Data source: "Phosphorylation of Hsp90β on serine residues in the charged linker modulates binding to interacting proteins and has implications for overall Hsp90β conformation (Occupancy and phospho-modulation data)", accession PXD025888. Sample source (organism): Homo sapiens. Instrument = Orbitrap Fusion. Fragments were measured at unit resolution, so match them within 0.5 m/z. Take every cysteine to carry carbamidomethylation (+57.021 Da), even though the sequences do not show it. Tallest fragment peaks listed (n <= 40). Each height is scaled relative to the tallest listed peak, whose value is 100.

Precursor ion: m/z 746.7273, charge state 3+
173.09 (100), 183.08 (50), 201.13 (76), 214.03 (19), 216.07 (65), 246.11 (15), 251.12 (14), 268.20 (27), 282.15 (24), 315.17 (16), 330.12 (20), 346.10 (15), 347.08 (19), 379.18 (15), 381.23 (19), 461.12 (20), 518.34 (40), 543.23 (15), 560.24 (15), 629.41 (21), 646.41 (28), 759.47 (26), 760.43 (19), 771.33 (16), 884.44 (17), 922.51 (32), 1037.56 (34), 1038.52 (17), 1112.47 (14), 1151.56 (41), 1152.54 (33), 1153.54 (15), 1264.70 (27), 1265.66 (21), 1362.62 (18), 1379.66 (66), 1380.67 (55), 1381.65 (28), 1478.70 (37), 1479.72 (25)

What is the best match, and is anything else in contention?
VTVNTNMVDLNDYLQHILK[+8.0142]
Match probability: 99%

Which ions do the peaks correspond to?
268.20 → y2
381.23 → y3
518.34 → y4
646.41 → y5
759.47 → y6
922.51 → y7
1037.56 → y8
1151.56 → y9
1264.70 → y10
1379.66 → y11
1478.70 → y12
201.13 → b2
251.12 → y2-NH3
183.08 → b2-H2O
282.15 → b3-H2O
173.09 → a2
629.41 → b6 or y5-NH3
1038.52 → y8 isotope
1152.54 → y9 isotope
1265.66 → y10 isotope
1380.67 → y11 isotope

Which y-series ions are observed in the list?
y2, y3, y4, y5, y6, y7, y8, y9, y10, y11 and y12.

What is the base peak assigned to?
m/z 173.09 is assigned as a2, that is, the first 2 residues (VT), charge 1+, minus CO.

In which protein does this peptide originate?
Coatomer subunit beta (COPB1, P53618), residues 853 to 871.